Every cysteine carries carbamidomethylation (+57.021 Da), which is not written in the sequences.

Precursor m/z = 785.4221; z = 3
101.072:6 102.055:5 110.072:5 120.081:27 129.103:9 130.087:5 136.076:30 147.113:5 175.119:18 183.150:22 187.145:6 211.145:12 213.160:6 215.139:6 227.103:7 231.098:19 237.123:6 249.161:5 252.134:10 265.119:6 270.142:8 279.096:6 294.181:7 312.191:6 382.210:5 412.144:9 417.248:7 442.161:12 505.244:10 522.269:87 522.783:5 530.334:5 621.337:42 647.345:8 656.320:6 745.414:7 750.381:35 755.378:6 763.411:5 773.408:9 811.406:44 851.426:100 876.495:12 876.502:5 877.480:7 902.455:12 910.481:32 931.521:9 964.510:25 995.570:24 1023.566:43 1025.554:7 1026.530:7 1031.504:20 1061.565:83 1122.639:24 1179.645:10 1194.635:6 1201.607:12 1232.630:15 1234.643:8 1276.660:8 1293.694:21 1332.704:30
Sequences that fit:
  FPSLHTLNLVGNPLTEVPSYR: secure
Modifications: none; Calculated mass: 2353.2430 Da; Precursor mass error: +0.6 ppm; Matched intensity: 69%; Bonds covered: 11 of 20; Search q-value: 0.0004; From protein: Uncharacterized protein (Tb11.01.8770, Q380Y7); Protein positions: 147-167; Precursor neutral mass: 2353.244 Da; Order not fixed by the main ion series: F1-N8, P18-Y20
Fragment ions: 102.055: immonium E; 110.072: immonium H; 120.081: immonium F; 136.076: immonium Y; 175.119: y1; 183.150: internal-PL-CO; 187.145: internal-TL-CO; 211.145: internal-PL; 213.160: internal-LV; 215.139: internal-TL; 231.098: internal-TE; 294.181: internal-PLT-H2O; 312.191: internal-PLT; 382.210: internal-GNPL; 505.244: y4-NH3; 522.269: y4; 621.337: y5; 750.381: y6; 851.426: y7; 910.481: b8; 964.510: y8; 995.570: a9; 1023.566: b9; 1061.565: y9; 1122.639: b10; 1179.645: b11; 1232.630: y11; 1276.660: b12-NH3; 1293.694: b12

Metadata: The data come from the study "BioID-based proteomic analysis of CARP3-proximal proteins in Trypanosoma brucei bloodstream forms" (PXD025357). Organism of origin: Trypanosoma brucei. The sample: material: cells; time: bloodstream form. Digest: trypsin. Spectra from Q Exactive. The software merged each recognised isotope cluster into one peak at charge 1.